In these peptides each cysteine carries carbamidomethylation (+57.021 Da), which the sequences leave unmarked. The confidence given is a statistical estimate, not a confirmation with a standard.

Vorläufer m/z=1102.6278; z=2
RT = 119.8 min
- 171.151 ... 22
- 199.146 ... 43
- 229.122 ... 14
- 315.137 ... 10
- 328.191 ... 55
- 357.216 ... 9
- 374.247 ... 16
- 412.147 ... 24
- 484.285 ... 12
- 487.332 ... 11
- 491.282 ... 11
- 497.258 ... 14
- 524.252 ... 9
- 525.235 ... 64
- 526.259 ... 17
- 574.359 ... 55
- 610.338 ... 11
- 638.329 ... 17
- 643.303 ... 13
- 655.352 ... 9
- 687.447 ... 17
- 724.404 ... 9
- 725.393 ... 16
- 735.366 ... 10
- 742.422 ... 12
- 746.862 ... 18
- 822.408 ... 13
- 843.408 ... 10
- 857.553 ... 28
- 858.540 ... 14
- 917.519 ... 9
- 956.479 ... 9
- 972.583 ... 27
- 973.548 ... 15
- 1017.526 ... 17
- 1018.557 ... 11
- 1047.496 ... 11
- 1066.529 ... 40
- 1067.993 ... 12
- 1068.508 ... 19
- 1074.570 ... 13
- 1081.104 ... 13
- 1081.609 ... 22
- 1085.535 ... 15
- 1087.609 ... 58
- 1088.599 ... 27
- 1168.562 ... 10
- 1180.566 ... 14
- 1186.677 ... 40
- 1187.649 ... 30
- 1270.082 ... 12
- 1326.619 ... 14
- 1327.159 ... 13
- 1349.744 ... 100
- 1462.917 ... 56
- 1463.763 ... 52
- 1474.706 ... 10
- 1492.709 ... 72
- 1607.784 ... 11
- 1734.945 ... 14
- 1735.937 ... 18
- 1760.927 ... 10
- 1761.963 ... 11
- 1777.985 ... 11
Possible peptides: {"VVEVGSK[Carbamyl]IYVDDGLISLQVK": 0.90}
Chemical formula: C99H166N24O32; Mass error: +14.1 ppm; Share of listed intensity explained: 39%; Cleavages seen: 14 of 19; Protein's organism: Homo sapiens
Identified fragments: 171.15 [a2]; 199.15 [b2]; 328.19 [b3]; 357.22 [y3-NH3]; 374.25 [y3]; 484.29 [b5]; 487.33 [y4]; 574.36 [y5]; 687.45 [y6]; 724.40 [b7-H2O]; 725.39 [b7-NH3]; 742.42 [b7]; 857.55 [y8]; 972.58 [y9]; 1018.56 [b9]; 1087.61 [y10]; 1186.68 [y11]; 1349.74 [y12]; 1777.99 [y16]

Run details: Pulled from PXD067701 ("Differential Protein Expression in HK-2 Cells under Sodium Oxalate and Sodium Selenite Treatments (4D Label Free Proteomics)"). Species of origin: Homo sapiens. Enzyme: trypsin. How were the spectra acquired? On Q Exactive, using HCD.